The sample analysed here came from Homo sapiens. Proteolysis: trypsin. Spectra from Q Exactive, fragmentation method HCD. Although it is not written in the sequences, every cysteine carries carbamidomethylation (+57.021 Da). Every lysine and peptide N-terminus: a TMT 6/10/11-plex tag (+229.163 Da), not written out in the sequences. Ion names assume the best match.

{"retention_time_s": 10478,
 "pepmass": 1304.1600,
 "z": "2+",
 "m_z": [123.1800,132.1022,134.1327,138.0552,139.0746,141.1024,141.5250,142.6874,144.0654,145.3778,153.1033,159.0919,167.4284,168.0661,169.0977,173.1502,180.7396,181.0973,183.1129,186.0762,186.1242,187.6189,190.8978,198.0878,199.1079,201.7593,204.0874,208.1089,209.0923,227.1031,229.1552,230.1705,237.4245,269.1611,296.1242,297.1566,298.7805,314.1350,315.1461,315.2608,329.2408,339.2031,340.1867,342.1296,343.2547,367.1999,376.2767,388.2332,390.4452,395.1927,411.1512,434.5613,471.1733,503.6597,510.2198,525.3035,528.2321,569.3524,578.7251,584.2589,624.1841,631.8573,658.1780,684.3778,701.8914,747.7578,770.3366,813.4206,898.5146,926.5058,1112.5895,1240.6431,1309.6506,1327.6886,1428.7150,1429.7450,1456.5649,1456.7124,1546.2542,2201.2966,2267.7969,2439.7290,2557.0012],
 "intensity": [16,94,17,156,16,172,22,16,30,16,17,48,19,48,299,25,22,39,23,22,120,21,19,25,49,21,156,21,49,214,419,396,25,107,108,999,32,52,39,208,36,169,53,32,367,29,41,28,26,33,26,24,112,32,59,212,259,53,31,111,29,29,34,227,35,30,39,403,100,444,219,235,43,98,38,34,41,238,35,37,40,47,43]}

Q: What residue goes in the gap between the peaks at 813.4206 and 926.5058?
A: Measured gap 113.0852 versus residue mass 113.0841: a match to leucine or isoleucine (L/I).

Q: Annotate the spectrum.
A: y1 132.1022; Imm-W 159.0919; y2 229.1552; intact tag 230.1705; internal-SEP-H2O 296.1242; internal-PAQ 297.1566; internal-SEP 314.1350; a1 315.2608; y3-H2O 339.2031; y3-NH3 340.1867; internal-PED 342.1296; b1 343.2547; internal-PEDE 471.1733; y5 525.3035; internal-PESVD 528.2321; b3 569.3524; internal-PEDEI 584.2589; b4 684.3778; internal-PEDEIW 770.3366; b5 813.4206; a6 898.5146; b6 926.5058; b7 1112.5895; b8 1240.6431; a10 1428.7150; b10 1456.7124

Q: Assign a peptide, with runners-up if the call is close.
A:
1. IPEDEIWQSEPESVDVPAQPI (0.99)

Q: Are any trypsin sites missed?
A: There are none.